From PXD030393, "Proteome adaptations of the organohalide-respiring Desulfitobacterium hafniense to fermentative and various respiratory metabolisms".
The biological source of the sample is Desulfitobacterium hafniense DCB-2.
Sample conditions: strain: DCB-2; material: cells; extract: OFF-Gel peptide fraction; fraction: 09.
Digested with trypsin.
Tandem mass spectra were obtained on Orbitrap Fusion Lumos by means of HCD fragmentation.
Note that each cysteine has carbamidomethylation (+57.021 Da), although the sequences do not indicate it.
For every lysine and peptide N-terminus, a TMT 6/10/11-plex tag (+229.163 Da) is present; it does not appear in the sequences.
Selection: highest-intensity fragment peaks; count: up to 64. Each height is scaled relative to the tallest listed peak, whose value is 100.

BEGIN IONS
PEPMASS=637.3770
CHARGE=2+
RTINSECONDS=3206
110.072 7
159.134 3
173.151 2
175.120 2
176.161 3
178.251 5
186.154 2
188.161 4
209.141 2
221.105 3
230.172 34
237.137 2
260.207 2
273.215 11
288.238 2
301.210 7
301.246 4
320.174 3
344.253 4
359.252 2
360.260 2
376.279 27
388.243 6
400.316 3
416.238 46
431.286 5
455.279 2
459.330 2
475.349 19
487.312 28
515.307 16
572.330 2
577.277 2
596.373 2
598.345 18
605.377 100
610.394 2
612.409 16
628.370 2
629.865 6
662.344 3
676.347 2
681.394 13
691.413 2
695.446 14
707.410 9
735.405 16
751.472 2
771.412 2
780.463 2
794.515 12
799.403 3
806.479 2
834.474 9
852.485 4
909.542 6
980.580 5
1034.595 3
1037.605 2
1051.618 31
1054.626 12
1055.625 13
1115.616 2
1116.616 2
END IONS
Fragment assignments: 376.279 y1; 475.349 y2; 612.409 y3; 301.210 b1; 416.238 b2; 515.307 b3; 662.344 b4; 799.403 b5; 359.252 y1-NH3; 695.446 y4-CH4SO; 794.515 y5-CH4SO; 909.542 y6-CH4SO; 598.345 b4-CH4SO; 735.405 b5-CH4SO; 834.474 b6-CH4SO; 273.215 a1; 388.243 a2; 487.312 a3; 771.412 a5; 605.377 precursor-CH4SO²⁺; 628.370 precursor-H2O²⁺; 110.072 imm. H; 230.172 whole tag
Matches:
1) ADVM(ox)HVK: near certain
Chemical formula: C50[13C]8H98N12[15N]2O15S
Monoisotopic mass: 1272.7266 Da
Precursor mass error: +10.1 ppm
Explained intensity: 70%
Backbone bonds with an ion: 6 of 6
Protein: Formate dehydrogenase, gamma subunit (Dhaf_4269, B8FUK4)
Residues: 99-105
Species: Desulfitobacterium hafniense